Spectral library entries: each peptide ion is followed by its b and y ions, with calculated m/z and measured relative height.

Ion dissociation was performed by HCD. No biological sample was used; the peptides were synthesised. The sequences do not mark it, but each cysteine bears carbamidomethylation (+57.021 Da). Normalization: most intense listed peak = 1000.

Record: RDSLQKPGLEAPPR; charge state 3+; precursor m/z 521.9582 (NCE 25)
(175.119, 30) [y1]; (272.135, 30) [b2]; (359.167, 10) [b3]; (364.706, 10) [b6^2]; (369.224, 140) [y3];
(413.233, 150) [b7^2]; (418.735, 1000) [y8^2]; (440.262, 220) [y4]; (441.743, 60) [b8^2]; (472.251, 170) [b4];
(482.782, 90) [y9^2]; (498.285, 100) [b9^2]; (546.812, 10) [y10^2]; (562.807, 140) [b10^2]; (569.304, 230) [y5];
(598.325, 120) [b11^2]; (600.310, 510) [b5]; (646.870, 50) [y12^2]; (682.388, 60) [y6]; (695.378, 20) [b13^2];
(704.383, 40) [y13^2]; (728.405, 590) [b6]; (739.410, 150) [y7]; (836.462, 460) [y8]; (964.557, 20) [y9]

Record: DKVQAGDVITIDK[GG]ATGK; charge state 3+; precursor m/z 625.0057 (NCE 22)
(147.113, 170) [y1]; (204.134, 140) [y2]; (244.129, 160) [b2]; (305.182, 100) [y3]; (357.674, 130) [b7^2];
(376.219, 150) [y4]; (407.209, 180) [b8^2]; (423.738, 180) [y7^2]; (463.751, 150) [b9^2]; (471.256, 110) [b4];
(474.261, 620) [y8^2]; (514.275, 290) [b10^2]; (530.803, 140) [y9^2]; (714.342, 320) [b7]; (733.384, 790) [y6];
(765.910, 180) [y14^2]; (813.410, 1000) [b8]; (815.444, 360) [y15^2]; (835.441, 200) [b15^2]; (846.468, 460) [y7];
(926.494, 490) [b9]; (947.516, 870) [y8]; (1027.542, 240) [b10]

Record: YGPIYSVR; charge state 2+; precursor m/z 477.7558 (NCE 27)
(175.119, 20) [y1]; (221.092, 80) [b2]; (318.145, 30) [b3]; (361.219, 100) [y3]; (367.713, 1000) [y6^2];
(396.224, 100) [y7^2]; (431.229, 20) [b4]; (524.283, 490) [y4]; (637.367, 140) [y5]; (734.420, 170) [y6];
(791.441, 200) [y7]

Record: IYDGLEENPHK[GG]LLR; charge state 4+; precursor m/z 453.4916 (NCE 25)
(175.119, 110) [y1]; (277.155, 160) [b2]; (288.203, 80) [y2]; (390.746, 250) [y5^2]; (392.182, 90) [b3];
(401.287, 110) [y3]; (439.272, 650) [y6^2]; (449.203, 480) [b4]; (454.921, 70) [y10^3]; (496.293, 290) [y7^2];
(560.815, 670) [y8^2]; (562.287, 160) [b5]; (566.625, 150) [y13^3]; (625.336, 1000) [y9^2]; (643.425, 160) [y4];
(681.878, 70) [y10^2]; (691.330, 50) [b6]; (710.389, 390) [y11^2]; (767.902, 210) [y12^2]; (877.537, 170) [y6]

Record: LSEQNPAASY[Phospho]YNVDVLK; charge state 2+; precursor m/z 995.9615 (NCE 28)
(147.113, 90) [y1]; (201.123, 70) [b2]; (260.197, 130) [y2]; (330.166, 30) [b3]; (359.265, 80) [y3];
(458.225, 150) [b4]; (474.292, 160) [y4]; (572.267, 270) [b5]; (573.361, 40) [y5]; (687.404, 40) [y6];
(710.331, 290) [y12^2]; (740.357, 70) [b7]; (767.353, 20) [y13^2]; (811.394, 90) [b8]; (850.467, 130) [y7];
(1093.497, 130) [y8]; (1180.529, 490) [y9]; (1251.566, 390) [y10]; (1322.603, 190) [y11]; (1419.656, 1000) [y12];
(1533.698, 120) [y13]

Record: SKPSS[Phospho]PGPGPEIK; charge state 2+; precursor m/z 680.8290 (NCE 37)
(147.113, 530) [y1]; (216.134, 360) [b2]; (260.197, 290) [y2]; (320.687, 210) [y6^2]; (486.292, 140) [y4];
(543.314, 120) [y5]; (573.266, 260) [y11^2]; (640.366, 580) [y6]; (697.388, 200) [y7]; (794.441, 1000) [y8];
(1145.524, 170) [y11]